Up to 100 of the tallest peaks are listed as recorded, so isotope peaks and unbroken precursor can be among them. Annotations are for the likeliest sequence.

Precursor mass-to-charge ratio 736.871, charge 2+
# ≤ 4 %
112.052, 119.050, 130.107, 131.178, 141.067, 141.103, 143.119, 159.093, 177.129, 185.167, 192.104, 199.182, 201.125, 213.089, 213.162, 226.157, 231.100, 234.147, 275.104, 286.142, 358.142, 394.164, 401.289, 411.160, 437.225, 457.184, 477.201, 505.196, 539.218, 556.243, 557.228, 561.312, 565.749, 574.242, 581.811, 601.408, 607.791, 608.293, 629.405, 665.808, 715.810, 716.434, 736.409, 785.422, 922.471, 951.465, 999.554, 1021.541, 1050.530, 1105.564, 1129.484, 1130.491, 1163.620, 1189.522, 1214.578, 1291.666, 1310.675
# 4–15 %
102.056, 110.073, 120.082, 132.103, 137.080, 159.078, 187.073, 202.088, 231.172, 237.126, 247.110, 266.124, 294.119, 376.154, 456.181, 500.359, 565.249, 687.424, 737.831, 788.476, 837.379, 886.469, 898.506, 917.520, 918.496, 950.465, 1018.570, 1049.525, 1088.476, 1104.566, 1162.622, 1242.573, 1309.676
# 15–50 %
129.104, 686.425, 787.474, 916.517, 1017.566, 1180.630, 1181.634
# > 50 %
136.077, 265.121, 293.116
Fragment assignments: 102.056: imm E, 132.103: y1, 136.077: imm Y, 137.080: imm Y isotope, 141.067: TG-H2O internal, 159.078: TG internal, 187.073: GE internal, 213.089: TE-H2O internal, 213.162: y2-H2O, 231.100: TE internal, 231.172: y2, 265.121: a2, 266.124: a2 isotope, 275.104: b2-H2O, 293.116: b2, 294.119: b2 isotope, 376.154: EYT-H2O internal, 394.164: EYT internal, 456.181: b3, 457.184: b3 isotope, 500.359: y4, 539.218: b4-H2O, 556.243: b9-H2O++, 557.228: b4, 565.249: b9++, 565.749: b9++ isotope, 581.811: y10-H2O++, 629.405: y5, 686.425: y6, 687.424: y6 isotope, 787.474: y7, 788.476: y7 isotope, 898.506: y8-H2O, 916.517: y8, 917.520: y8 isotope, 999.554: y9-H2O, 1017.566: y9, 1018.570: y9 isotope, 1129.484: b9, 1130.491: b9 isotope, 1162.622: y10-H2O, 1163.620: y10-H2O isotope, 1180.630: y10, 1181.634: y10 isotope, 1214.578: a10, 1242.573: b10, 1291.666: y11-H2O, 1309.676: y11, 1310.675: y11 isotope
Potential peptides:
1) YEYTETGERLVL (probable, 90%)
Modifications: none; Chemical formula: C66H101N15O23; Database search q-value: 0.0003; Taxon: Homo sapiens; Neutral mass: 1471.727 Da

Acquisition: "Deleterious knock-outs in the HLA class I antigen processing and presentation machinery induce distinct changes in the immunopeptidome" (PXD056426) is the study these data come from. Taxon: Homo sapiens. Sample conditions: strain: HAP1; material: cultured cells; extract: HLA class I immunopeptides (W6/32 immunoprecipitation). Protease treatment was omitted before the peptides were measured. Instrument: Q Exactive HF, HCD.